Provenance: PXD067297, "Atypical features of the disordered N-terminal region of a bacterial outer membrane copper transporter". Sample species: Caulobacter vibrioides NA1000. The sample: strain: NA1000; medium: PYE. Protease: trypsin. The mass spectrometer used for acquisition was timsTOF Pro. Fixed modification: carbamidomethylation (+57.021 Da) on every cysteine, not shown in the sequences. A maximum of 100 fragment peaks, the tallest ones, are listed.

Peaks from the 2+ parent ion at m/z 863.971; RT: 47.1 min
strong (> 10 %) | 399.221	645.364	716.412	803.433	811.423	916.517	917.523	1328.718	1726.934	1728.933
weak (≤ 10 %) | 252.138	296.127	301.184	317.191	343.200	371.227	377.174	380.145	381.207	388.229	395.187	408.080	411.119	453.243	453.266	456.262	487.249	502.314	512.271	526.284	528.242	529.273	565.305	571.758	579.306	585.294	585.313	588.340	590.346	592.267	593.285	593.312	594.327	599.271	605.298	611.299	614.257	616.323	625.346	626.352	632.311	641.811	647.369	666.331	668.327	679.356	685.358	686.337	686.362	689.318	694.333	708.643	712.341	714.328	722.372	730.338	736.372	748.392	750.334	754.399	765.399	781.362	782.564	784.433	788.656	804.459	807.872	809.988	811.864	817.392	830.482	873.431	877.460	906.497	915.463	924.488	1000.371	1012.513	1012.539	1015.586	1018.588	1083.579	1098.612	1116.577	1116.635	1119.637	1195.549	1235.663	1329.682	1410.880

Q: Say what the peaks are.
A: 317.191 is y3; 371.227 is a4; 381.207 is b4-H2O; 388.229 is y4; 399.221 is b4; 526.284 is internal PDTVL; 588.340 is y6; 593.285 is b6-H2O; 611.299 is b6; 645.364 is y7; 694.333 is b7-H2O; 712.341 is b7; 716.412 is y8; 722.372 is y15^2; 803.433 is y9; 811.423 is b8; 906.497 is b9-H2O; 916.517 is y10; 917.523 is y10 M+1; 924.488 is b9; 1015.586 is y11; 1098.612 is y12-H2O; 1116.635 is y12; 1328.718 is y14; 1726.934 is parent

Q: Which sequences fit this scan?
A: VALDPDTVLSAGSLAAAR
Confidence: 99%

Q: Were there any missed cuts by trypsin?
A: Zero missed sites.

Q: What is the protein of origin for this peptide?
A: Acetylspermidine deacetylase (CCNA_02153, A0A0H3CB98), residues 77 to 94.

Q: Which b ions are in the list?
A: b4, b6, b7, b8 and b9.